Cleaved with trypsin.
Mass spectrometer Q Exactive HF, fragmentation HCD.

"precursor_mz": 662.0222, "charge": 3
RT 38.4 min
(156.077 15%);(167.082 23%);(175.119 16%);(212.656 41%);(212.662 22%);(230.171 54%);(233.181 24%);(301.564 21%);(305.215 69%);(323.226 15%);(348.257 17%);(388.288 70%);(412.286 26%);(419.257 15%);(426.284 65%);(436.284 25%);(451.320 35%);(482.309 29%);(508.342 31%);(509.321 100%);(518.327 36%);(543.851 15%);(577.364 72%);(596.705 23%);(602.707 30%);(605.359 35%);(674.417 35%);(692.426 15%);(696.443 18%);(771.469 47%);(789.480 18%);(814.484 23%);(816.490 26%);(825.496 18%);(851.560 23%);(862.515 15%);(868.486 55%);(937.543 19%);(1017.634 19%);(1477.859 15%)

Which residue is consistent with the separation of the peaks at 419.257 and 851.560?
The step is 432.303; lysine (K) with a TMTpro tag has residue mass 432.302 and matches it.

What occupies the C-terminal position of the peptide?
It is lysine (K).

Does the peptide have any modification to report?
Yes. To report: a TMTpro tag on the N-terminus, a TMTpro tag on K3, phosphorylation on S5, phosphorylation on S8 and a TMTpro tag on K10.

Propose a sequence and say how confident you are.
1. (+304.21)-GGK(+304.21)PS(+79.97)PPS(+79.97)GK(+304.21): 99%

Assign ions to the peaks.
cleaved tag: 305.215
b2: 419.257
b3++: 426.284
y1: 451.320
y2: 508.342
b5-H3PO4++: 509.321
y3-H3PO4: 577.364
y4-H3PO4: 674.417
y5-H3PO4: 771.469
b3: 851.560
b5-H3PO4: 1017.634